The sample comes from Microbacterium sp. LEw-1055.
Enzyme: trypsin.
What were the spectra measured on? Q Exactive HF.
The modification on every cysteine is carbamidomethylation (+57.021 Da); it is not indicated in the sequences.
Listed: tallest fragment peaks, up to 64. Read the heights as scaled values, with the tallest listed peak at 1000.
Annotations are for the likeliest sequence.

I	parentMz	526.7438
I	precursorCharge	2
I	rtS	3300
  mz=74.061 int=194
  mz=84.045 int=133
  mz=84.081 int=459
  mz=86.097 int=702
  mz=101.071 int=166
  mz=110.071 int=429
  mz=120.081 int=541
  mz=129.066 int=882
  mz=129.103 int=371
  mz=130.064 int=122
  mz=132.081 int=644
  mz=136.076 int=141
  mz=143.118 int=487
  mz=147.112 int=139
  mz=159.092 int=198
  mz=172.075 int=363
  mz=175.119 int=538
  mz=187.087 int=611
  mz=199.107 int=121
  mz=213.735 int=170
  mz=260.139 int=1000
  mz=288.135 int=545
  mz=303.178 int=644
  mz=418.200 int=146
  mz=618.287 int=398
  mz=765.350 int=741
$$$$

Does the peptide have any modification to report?
Modifications to report: none.

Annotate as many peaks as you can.
| m/z | ion |
|---|---|
| 74.06 | a1 |
| 84.05 | imm E-H2O |
| 101.07 | int(AG-CO) |
| 120.08 | imm F |
| 129.07 | int(AG) |
| 159.09 | imm W |
| 175.12 | y1 |
| 260.14 | a2 |
| 288.14 | b2 |
| 303.18 | y3 |
| 418.20 | y4 |
| 618.29 | y6 |
| 765.35 | y7 |

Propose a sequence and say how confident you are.
#1 TWFAEDAGR, confident

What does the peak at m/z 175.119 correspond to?
Identity of m/z 175.119: y1 - the last residue (R), charge 1+.